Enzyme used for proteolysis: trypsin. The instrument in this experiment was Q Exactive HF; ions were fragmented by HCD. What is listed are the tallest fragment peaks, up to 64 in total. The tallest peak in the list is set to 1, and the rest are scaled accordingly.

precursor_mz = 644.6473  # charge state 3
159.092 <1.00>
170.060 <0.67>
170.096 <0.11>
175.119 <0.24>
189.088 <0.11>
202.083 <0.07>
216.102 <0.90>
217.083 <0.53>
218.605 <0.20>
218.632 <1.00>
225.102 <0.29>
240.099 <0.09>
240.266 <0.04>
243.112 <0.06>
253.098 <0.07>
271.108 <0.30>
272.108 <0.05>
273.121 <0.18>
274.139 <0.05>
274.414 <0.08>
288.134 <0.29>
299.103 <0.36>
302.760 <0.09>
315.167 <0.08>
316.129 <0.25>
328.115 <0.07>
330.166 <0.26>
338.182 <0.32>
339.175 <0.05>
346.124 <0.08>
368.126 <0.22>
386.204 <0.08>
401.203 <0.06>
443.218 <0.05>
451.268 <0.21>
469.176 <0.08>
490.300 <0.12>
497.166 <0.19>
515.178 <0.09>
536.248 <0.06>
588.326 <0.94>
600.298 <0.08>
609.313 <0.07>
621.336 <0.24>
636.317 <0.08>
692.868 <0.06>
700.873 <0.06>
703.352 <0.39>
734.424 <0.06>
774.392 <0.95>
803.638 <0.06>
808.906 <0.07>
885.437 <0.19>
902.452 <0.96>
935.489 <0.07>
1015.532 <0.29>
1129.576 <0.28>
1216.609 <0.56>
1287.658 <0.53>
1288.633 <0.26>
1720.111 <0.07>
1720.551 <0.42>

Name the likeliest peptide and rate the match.
1. WESEIASNLQADHLYR | very high, 99%

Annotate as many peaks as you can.
159.09	imm W
175.12	y1
189.09	ES-CO internal
202.08	SN internal
217.08	ES internal
273.12	ASN internal
288.13	a2
315.17	SNL internal
316.13	b2
328.12	ESE-H2O internal
330.17	SEI internal
338.18	y2
346.12	ESE internal
386.20	IASN internal
401.20	SEIA internal
443.22	y7-NH3++
451.27	y3
588.33	y4
600.30	y10-NH3++
700.87	y12++
703.35	y5
774.39	y6
808.91	y14++
902.45	y7
1015.53	y8
1129.58	y9
1216.61	y10
1287.66	y11

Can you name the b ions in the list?
b2.

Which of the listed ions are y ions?
y1, y2, y3, y4, y5, y6, y7, y8, y9, y10, y11, y12 and y14.